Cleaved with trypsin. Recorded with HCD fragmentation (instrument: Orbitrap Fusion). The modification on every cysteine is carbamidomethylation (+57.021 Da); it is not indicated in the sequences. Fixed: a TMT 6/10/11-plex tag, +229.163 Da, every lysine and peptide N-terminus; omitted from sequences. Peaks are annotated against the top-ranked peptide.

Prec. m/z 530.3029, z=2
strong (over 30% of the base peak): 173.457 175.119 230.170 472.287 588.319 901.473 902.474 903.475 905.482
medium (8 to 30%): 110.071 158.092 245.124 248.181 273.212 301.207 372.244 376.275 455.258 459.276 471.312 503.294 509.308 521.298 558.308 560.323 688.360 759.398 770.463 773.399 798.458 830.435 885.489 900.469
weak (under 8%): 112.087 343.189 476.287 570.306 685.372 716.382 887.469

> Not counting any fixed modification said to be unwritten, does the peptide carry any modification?
No reportable modification.

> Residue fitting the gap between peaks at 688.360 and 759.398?
The peaks are 71.038 apart, matching alanine (A) with residue mass 71.037.

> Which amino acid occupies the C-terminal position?
Arginine [R].

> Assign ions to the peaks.
175.12 (y1 +R); 472.29 (y4 +PLS); 688.36 (y6 +SE); 759.40 (y7 +A); 301.21 (b1 +A); 372.24 (b2 +A); 459.28 (b3 +S); 588.32 (b4 +E); 685.37 (b5 +P); 798.46 (b6 +L); 885.49 (b7 +S); 158.09 (y1-17); 245.12 (y2-17); 455.26 (y4-17); 570.31 (b4-18); 273.21 (a1); 560.32 (a4); 770.46 (a6); 521.30 (parent-18^2+); 112.09 (immonium R-17); 230.17 (intact tag)

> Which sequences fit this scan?
#1 AASEPLSR (confidence 99%)